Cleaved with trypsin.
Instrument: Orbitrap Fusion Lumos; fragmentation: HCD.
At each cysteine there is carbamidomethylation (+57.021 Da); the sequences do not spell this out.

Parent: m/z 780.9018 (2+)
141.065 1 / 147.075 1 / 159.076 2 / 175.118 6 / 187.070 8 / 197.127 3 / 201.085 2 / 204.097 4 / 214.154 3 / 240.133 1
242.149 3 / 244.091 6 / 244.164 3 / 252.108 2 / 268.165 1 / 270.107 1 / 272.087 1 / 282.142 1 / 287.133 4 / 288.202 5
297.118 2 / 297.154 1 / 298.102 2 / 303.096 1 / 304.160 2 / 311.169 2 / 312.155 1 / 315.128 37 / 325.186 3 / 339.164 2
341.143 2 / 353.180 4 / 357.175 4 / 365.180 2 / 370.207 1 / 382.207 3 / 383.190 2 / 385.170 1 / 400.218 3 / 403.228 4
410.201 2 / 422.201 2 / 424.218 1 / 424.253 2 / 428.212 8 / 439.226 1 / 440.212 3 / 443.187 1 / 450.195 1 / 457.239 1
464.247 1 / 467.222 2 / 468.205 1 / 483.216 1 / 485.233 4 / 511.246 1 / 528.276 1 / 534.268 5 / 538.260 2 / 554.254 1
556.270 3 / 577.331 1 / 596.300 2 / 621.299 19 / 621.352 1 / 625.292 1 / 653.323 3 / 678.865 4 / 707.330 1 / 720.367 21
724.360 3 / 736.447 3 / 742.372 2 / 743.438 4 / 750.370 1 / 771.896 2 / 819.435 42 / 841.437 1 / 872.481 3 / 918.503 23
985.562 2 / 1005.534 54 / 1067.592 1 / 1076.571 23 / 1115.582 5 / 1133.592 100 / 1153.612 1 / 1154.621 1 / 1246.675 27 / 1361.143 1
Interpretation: ADQLGASVVVSMVER (99%)
PTMs: none; Chemical formula: C65H113N19O23S; Bond coverage: 13 of 14; Neutral mass: 1559.789 Da; Stretches of unproven order: A1-D2
Ion assignments: 1133.592 [y11] | 1005.534 [y9] | 819.435 [y7] | 315.128 [b3] | 1246.675 [y12] | 918.503 [y8] | 1076.571 [y10] | 720.367 [y6] | 621.299 [y5] | 187.070 [b2] | 428.212 [b4] | 175.118 [y1] | 244.091 [int. DQ] | 1115.582 [y11-H2O] | 534.268 [y4] | 403.228 [y3] | 678.865 [y13-H2O++] | 287.133 [a3] | 485.233 [b5] | 357.175 [int. DQL] | 242.149 [int. QL] | 556.270 [b6] | 400.218 [a4] | 724.360 [b8-H2O] | 214.154 [int. QL-CO] | 771.896 [precursor-H2O++] | 467.222 [b5-H2O] | 304.160 [y2] | 742.372 [b8] | 538.260 [b6-H2O] | 410.201 [b4-H2O] | 159.076 [a2] | 297.118 [b3-H2O] | 298.102 [b3-NH3] | 625.292 [b7-H2O] | 528.276 [a6] | 841.437 [b9] | 468.205 [b5-NH3] | 457.239 [a5] | 370.207 [int. QLGA]